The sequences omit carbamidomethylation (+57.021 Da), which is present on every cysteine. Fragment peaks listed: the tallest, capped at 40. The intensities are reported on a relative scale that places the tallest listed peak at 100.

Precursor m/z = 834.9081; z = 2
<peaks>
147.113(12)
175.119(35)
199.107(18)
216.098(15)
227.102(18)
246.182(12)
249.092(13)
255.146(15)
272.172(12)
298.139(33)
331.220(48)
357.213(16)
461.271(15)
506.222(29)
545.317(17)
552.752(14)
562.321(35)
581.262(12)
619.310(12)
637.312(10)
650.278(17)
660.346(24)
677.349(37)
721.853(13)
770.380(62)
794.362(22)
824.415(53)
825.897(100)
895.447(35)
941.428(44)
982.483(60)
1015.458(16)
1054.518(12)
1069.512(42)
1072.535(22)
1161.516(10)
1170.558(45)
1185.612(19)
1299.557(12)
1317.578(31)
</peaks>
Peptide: EPPEAIWADDVDRR (highly likely)
Modified residues: none
Calculated mass: 1667.7903 Da
Share of listed intensity explained: 41%
Bonds covered: 7 of 13
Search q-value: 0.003
Protein: Pyruvate kinase PKLR (Pklr, P12928)
Residues: 519-532
Species: Rattus norvegicus
Interpreted peaks: y_1 +R = 175.119, y_2 +R = 331.220, y_4 +VD = 545.317, y_5 +D = 660.346, y_12²⁺ = 721.853, y_13²⁺ +P = 770.380, b_2 +EP = 227.102, b_6 = 637.312, y_8-NH3 = 1015.458, b_5-H2O = 506.222, b_6-H2O = 619.310, a_2 = 199.107, precursor-H2O²⁺ = 825.897, internal-PEA = 298.139
Probable co-eluting peptide: LKDLNSQADSLM(ox)TSSAFDTSQVK, charge 3, m/z 834.74; its peaks: y_1 = 147.113, y_2 = 246.182, b_3 = 357.213, y_4 = 461.271, y_5 = 562.321, y_6 = 677.349, y_7 = 824.415, y_8 = 895.447, y_9 = 982.483, y_10 = 1069.512, y_11 = 1170.558, b_11 = 1185.612

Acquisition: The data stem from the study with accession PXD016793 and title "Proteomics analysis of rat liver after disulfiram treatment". The sample was sourced from Rattus norvegicus. The peptides come from proteins digested with trypsin. Fragment spectra were generated by HCD and measured on Q Exactive.